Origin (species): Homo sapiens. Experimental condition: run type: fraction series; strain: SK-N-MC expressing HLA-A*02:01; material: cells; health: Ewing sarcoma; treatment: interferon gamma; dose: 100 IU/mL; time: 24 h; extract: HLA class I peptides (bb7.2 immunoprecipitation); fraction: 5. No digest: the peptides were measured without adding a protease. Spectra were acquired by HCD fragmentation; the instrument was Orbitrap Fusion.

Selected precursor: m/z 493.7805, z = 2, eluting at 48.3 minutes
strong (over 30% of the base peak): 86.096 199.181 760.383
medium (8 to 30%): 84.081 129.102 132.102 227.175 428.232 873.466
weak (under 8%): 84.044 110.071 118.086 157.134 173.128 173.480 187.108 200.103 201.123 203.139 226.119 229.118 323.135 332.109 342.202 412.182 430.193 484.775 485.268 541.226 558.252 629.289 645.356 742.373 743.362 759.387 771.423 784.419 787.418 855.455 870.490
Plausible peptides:
  LLDDKAQAL (confidence 99%)
Modified residues: none
Mass error: +2.1 ppm
Matched intensity: 78%
Backbone bonds with an ion: 5 of 8
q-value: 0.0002
Source protein: Separin (ESPL1, Q14674)
Position in protein: 673-681
Protein's organism: Homo sapiens
Residues the ladder does not order: D4-Q7
Peak assignments: imm. Q-NH3 at 84.044; imm. K-NH3 at 84.081; imm. L/I at 86.096; y(1) at 132.102; a(2) at 199.181; int(AQ) at 200.103; int(LD-CO) at 201.123; y(2) at 203.139; b(2) at 227.175; int(LD) at 229.118; b(3) at 342.202; b(8) 2+ at 428.232; int(DDKA) at 430.193; prec-H2O 2+ at 484.775; prec-NH3 2+ at 485.268; y(6) at 645.356; y(7)-H2O at 742.373; y(7)-NH3 at 743.362; y(7) at 760.383; b(7) at 784.419; b(8) at 855.455; y(8) at 873.466